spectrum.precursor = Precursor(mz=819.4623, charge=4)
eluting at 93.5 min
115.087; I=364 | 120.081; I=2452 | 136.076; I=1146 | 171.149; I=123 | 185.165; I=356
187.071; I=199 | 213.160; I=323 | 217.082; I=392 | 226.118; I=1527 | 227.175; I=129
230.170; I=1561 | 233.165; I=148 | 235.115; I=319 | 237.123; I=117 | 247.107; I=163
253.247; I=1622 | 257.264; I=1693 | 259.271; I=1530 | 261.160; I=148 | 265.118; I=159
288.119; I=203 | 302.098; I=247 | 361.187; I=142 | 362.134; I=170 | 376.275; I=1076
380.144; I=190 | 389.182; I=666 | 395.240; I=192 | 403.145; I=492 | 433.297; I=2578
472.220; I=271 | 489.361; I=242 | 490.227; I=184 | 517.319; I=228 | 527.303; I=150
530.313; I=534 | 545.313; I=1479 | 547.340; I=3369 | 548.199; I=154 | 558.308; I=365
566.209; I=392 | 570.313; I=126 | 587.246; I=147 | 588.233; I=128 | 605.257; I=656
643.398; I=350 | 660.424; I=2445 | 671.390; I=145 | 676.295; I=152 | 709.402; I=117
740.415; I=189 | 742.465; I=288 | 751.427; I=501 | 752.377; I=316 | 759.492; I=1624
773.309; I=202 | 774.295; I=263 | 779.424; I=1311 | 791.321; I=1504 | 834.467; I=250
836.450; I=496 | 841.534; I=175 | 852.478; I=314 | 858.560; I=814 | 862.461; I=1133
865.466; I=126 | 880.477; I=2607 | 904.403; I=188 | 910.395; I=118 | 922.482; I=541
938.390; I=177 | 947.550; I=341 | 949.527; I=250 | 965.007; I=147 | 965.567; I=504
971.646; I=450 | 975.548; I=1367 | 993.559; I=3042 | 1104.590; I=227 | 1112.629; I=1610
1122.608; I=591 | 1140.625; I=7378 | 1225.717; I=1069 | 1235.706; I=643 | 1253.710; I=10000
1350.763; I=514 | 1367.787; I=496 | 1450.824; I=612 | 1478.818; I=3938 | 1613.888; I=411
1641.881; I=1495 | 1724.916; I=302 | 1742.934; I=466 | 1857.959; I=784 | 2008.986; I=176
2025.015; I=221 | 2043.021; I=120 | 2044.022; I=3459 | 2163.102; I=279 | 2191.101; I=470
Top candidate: [TMT6plex]-SK[Succinyl]PHTLFLPQYTDADFILVVLNGK[TMT6plex] 90%
Modified residues: a TMT 6/10/11-plex tag on the N-terminus, succinylation on K2 and a TMT 6/10/11-plex tag on K24
Calculated mass: 3273.8055 Da
Mass error: +4.5 ppm
Bond coverage: 21 of 23
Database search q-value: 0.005
Assigned peaks: imm F at 120.081 | imm Y at 136.076 | internal LV-CO at 185.165 | internal DA at 187.071 | internal LV at 213.160 | internal TD at 217.082 | internal PQ at 226.118 | internal IL at 227.175 | whole tag at 230.170 | internal LF-CO at 233.165 | internal YT-CO at 237.123 | internal YT-H2O at 247.107 | internal LF at 261.160 | internal YT at 265.118 | internal TDA at 288.119 | internal DAD at 302.098 | internal YTD-H2O at 362.134 | y(1) at 376.275 | internal YTD at 380.144 | internal PQY at 389.182 | internal TDAD at 403.145 | y(2) at 433.297 | internal PQYT at 490.227 | a(2) at 517.319 | b(2)-H2O at 527.303 | y(3)-NH3 at 530.313 | b(2) at 545.313 | y(3) at 547.340 | internal PQYTD at 605.257 | y(4)-NH3 at 643.398 | y(4) at 660.424 | internal PQYTDA at 676.295 | internal PHTLFL at 709.402 | y(5)-NH3 at 742.465 | a(4) at 751.427 | y(5) at 759.492 | b(4) at 779.424 | y(6)-NH3 at 841.534 | a(5) at 852.478 | y(6) at 858.560 | b(5)-H2O at 862.461 | b(5) at 880.477 | b(14)++ at 965.007 | a(6) at 965.567 | y(7) at 971.646 | b(6)-H2O at 975.548 | b(6) at 993.559 | a(7) at 1112.629 | b(7)-H2O at 1122.608 | b(7) at 1140.625 | a(8) at 1225.717 | b(8)-H2O at 1235.706 | b(8) at 1253.710 | b(9) at 1350.763 | a(10) at 1450.824 | b(10) at 1478.818 | a(11) at 1613.888 | b(11) at 1641.881 | b(12)-H2O at 1724.916 | b(12) at 1742.934 | b(13) at 1857.959 | b(15) at 2044.022 | a(16) at 2163.102 | b(16) at 2191.101

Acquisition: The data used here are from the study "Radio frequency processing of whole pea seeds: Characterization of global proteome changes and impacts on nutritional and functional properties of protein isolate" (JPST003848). The sample analysed here came from Lathyrus oleraceus subsp. oleraceus. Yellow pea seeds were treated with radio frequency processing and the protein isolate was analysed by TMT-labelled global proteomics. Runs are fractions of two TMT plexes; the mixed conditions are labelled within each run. Sample details: material: seed protein isolate. The enzyme used for digestion was trypsin. The mass spectrometer used for acquisition was Q Exactive.